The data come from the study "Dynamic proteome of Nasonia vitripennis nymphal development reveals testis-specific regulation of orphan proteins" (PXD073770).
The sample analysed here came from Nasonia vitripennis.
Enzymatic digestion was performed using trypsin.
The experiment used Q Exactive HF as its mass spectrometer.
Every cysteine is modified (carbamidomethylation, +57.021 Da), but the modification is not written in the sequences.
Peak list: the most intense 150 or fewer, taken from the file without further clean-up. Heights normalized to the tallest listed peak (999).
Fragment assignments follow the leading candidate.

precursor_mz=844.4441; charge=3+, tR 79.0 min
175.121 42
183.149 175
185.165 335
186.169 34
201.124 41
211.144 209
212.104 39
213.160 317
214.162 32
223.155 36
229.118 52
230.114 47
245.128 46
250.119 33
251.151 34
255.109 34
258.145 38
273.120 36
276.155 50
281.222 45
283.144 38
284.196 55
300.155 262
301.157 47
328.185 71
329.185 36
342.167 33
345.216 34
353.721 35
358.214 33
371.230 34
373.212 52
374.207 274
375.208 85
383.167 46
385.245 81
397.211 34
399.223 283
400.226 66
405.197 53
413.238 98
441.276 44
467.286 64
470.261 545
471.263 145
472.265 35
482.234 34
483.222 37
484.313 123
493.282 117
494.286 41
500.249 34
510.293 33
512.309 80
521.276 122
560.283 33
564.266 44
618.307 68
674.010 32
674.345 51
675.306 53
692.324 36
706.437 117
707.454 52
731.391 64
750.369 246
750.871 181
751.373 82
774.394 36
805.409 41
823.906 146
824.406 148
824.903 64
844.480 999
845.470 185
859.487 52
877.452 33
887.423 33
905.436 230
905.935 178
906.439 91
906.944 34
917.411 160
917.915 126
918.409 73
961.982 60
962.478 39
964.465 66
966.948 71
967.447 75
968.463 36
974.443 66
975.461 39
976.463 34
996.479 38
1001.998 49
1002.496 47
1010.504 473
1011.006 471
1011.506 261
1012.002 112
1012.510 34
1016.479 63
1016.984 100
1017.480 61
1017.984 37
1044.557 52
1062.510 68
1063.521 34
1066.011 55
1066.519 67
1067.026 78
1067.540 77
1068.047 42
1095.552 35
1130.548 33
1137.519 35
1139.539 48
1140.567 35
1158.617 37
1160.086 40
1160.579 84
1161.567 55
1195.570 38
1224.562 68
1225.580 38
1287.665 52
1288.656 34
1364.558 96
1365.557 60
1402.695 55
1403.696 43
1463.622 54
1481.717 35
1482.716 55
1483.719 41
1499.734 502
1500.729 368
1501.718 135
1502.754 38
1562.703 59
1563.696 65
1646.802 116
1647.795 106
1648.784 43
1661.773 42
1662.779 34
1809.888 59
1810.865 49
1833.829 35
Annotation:
276.155: y2 +EK
405.197: y3 +E
618.307: y5 +NV
731.391: y6 +L
859.487: y7 +K
1044.557: y9 +GQ
1158.617: y10 +N
1287.665: y11 +E
1402.695: y12 +D
1499.734: y13 +P
750.369: y13 2+
1646.802: y14 +F
823.906: y14 2+
1809.888: y15 +Y
905.436: y15 2+
961.982: y16 2+ +I
1010.504: y17 2+ +P
1160.086: y20 2+ +ADL
213.160: b2 +VL
284.196: b3 +A
399.223: b4 +D
512.309: b5 +L
258.145: y2-H2O
1481.717: y13-H2O
1482.716: y13-NH3
1001.998: y17-NH3 2+
185.165: a2
371.230: a4
484.313: a5
183.149: int(LP-CO)
201.124: int(DL-CO)
211.144: int(LP)
229.118: int(DL)
245.128: int(FP)
300.155: int(LAD)
374.207: int(PIY)
397.211: int(ADLP)
413.238: int(LADL)
521.276: int(PIYF)
186.169: a2 isotope
214.162: b2 isotope
301.157: int(LAD) isotope
375.208: int(PIY) isotope
400.226: b4 isotope
750.871: y13 2+ isotope
751.373: y13 2+ 2nd isotope
824.406: y14 2+ isotope
824.903: y14 2+ 2nd isotope
905.935: y15 2+ isotope
906.439: y15 2+ 2nd isotope
906.944: y15 2+ 3rd isotope
962.478: y16 2+ isotope
1002.496: y17-NH3 2+ isotope
1011.006: y17 2+ isotope
1011.506: y17 2+ 2nd isotope
1012.002: y17 2+ 3rd isotope
1160.579: y20 2+ isotope
1403.696: y12 isotope
1483.719: y13-NH3 isotope
1500.729: y13 isotope
1647.795: y14 isotope
1648.784: y14 2nd isotope
Call: VLADLPIYFPDENGQKLNVEEK - 90%
Formula: C115H179N27O37
Calculated monoisotopic mass: 2530.2955 Da
Precursor mass error: +5.9 ppm
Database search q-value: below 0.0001
Observed mass: 2530.310 Da